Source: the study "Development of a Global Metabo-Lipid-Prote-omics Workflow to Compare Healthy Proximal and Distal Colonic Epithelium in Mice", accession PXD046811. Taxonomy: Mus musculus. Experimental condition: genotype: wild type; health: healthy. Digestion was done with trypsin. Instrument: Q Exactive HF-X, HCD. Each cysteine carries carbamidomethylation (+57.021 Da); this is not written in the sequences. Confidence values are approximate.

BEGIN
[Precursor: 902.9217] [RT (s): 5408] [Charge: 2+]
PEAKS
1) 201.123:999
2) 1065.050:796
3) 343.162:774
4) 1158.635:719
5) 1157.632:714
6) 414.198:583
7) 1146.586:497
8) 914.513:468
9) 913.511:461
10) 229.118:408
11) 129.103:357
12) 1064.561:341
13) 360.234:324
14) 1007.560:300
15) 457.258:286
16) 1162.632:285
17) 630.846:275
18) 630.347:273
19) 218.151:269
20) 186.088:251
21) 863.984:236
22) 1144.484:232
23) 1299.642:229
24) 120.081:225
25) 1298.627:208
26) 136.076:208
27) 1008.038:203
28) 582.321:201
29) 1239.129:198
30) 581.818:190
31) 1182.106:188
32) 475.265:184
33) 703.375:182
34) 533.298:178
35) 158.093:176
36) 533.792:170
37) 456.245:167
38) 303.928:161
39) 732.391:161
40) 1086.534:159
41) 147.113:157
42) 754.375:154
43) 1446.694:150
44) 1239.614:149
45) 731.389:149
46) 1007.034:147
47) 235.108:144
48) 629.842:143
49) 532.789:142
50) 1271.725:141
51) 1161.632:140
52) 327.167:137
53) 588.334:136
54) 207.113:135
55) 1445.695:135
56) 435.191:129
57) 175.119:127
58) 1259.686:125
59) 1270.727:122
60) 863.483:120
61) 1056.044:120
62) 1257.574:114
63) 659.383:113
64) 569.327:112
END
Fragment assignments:
y(1) +K 147.11
y(2) +A 218.15
y(9) 1144.48
y(10) +L 1257.57
b(2) +SF 235.11
b(4) +AE 435.19
y(1)-18 129.10
y(2)-17 201.12
a(2) 207.11
F immonium 120.08
Sequence: SFAELLHQCWEADAK
Assignment confidence: 90%
PTMs: only the fixed ones | Formula: C80H117N21O25S | Calculated mass: 1803.8250 Da | Explained intensity: 17% | Cleavages seen: 6 of 14 | Source protein: Mitogen-activated protein kinase kinase kinase 20 (Map3k20, Q9ESL4) | Location: 234-248 | Taxon: Mus musculus | Precursor neutral mass: 1803.829 Da | Residues the ladder does not order: S1-F2, A3-E4, H7-D13